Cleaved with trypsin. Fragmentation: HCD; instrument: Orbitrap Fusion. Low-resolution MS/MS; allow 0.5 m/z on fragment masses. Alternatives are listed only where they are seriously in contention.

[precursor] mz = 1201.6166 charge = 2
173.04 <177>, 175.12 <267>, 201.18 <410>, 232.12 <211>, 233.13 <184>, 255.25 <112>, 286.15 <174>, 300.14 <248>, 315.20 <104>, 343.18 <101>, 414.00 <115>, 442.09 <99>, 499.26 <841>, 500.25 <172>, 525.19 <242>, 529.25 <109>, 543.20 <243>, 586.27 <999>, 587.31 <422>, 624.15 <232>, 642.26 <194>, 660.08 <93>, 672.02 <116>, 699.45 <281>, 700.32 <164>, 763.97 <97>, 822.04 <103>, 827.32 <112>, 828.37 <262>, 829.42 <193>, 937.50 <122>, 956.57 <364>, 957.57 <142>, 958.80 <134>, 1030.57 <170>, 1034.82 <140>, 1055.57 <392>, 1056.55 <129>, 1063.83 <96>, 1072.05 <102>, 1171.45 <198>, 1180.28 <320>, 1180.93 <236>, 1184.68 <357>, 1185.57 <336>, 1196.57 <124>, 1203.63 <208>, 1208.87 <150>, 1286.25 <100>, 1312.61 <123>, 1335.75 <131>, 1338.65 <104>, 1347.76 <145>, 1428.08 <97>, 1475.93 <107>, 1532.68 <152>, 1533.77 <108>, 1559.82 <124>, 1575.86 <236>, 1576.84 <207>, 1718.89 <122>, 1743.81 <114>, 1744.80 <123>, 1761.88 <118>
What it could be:
#1 TVVADGVGQGYK(carb)EVQEISPNLR [0.80]
Neutral mass: 2401.219 Da
Marked peaks:
173.04: a2
175.12: y1
201.18: b2
300.14: b3
343.18: a4
499.26: y4
500.25: y4+i
525.19: b6-H2O
543.20: b6
586.27: y5
587.31: y5+i
624.15: b7-H2O
642.26: b7
699.45: y6 or b8
827.32: b9
828.37: y7
956.57: y8
957.57: y8+i
1030.57: b11-NH3
1055.57: y9
1056.55: y9+i
1184.68: y10
1185.57: y10+i
1338.65: y11-NH3
1347.76: b13
1575.86: y13
1576.84: y13+i
1743.81: y15-NH3
1744.80: y15-NH3+i